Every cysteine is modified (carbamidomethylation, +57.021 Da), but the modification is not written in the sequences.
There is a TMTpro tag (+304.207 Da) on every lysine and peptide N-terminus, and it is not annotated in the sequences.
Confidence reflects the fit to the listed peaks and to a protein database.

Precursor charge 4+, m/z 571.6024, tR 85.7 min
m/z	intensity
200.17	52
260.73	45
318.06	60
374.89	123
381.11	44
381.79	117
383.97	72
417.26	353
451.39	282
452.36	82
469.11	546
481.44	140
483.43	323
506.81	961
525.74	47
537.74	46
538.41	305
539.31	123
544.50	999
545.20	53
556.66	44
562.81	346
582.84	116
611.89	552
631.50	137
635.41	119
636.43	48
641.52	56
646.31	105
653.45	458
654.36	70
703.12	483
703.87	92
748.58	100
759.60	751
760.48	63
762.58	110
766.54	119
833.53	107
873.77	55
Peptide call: DIKPDNLLLDSK
Chance of being right: 99%
Elemental formula: C84[13C]21H178N18[15N]6O30; Mass error: +6.0 ppm; Share of listed intensity explained: 40%; Protein: Serine/threonine-protein kinase 38 (STK38, Q15208); Location: 212-223; Measured neutral mass: 2282.380 Da
Annotated peaks:
mz,ion
451.39,y1
538.41,y2
653.45,y3
766.54,y4
383.97,y4++
483.43,b3++
646.31,b6++
703.12,b7++
759.60,b8++
873.77,b10++
635.41,y3-H2O
748.58,y4-H2O
452.36,y1 iso1
539.31,y2 iso1
654.36,y3 iso1

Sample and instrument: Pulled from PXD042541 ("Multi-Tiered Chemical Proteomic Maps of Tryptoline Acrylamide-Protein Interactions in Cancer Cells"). The biological source of the sample is Homo sapiens. Recorded for this sample: strain: Ramos; material: cells. Digested with trypsin. Method used for fragmentation: CID. Fragments were measured at unit resolution, so match them within 0.5 m/z.